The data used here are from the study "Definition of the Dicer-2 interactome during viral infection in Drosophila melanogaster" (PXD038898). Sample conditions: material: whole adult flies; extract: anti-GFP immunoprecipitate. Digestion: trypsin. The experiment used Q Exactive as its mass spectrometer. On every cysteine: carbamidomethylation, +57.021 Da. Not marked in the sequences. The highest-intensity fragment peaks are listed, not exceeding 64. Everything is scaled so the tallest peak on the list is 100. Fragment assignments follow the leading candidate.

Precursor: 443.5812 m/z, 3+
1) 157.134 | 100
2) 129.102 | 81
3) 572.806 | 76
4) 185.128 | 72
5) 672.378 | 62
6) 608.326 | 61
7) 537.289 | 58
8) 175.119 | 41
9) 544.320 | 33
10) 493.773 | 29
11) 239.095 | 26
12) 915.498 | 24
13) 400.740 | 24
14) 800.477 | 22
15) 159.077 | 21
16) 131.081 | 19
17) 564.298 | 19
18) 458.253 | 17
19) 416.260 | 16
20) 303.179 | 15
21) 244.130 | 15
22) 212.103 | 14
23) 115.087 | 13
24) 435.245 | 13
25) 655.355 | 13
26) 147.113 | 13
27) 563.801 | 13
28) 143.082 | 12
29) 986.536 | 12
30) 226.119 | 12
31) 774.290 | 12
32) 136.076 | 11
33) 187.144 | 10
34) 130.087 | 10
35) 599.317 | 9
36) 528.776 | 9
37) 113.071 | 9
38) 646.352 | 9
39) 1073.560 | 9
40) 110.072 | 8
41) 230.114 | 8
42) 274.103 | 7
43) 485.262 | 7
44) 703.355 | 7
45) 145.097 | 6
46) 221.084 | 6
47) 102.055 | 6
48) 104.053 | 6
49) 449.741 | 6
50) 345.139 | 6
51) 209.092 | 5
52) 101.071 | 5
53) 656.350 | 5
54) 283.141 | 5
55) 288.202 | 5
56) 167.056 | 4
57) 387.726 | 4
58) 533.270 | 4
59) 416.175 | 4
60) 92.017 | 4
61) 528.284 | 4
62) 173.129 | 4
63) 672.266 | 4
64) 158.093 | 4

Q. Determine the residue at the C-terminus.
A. Arginine, R.

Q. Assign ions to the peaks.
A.
  175.119 y1
  303.179 y2
  416.260 y3
  544.320 y4
  672.378 y5
  800.477 y6
  400.740 y6^2
  915.498 y7
  458.253 y7^2
  986.536 y8
  493.773 y8^2
  1073.560 y9
  537.289 y9^2
  572.806 y10^2
  608.326 y11^2
  185.128 b2
  158.093 y1-NH3
  655.355 y5-NH3
  449.741 y7-NH3^2
  485.262 y8-NH3^2
  528.284 y9-H2O^2
  528.776 y9-NH3^2
  563.801 y10-H2O^2
  564.298 y10-NH3^2
  599.317 y11-H2O^2
  157.134 a2
  115.087 int(AA-CO)
  131.081 int(AS-CO)
  143.082 int(AA)
  159.077 int(AS)
  212.103 int(AAS-H2O)
  230.114 int(AAS)
  244.130 int(DK)
  274.103 int(SAD)
  345.139 int(ASAD)
  101.071 imm(Q)

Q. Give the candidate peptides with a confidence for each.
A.
1) LAASADKQQLQR, very strong, 99%

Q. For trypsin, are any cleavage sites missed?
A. The sequence shows 1: after K7.

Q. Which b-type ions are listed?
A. b2.

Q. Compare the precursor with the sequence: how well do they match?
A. The calculated m/z comes out at 443.5809, for an error of +0.7 ppm.

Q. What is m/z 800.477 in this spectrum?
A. Identity of m/z 800.477: y6 - the last 6 residues (KQQLQR), charge 1+.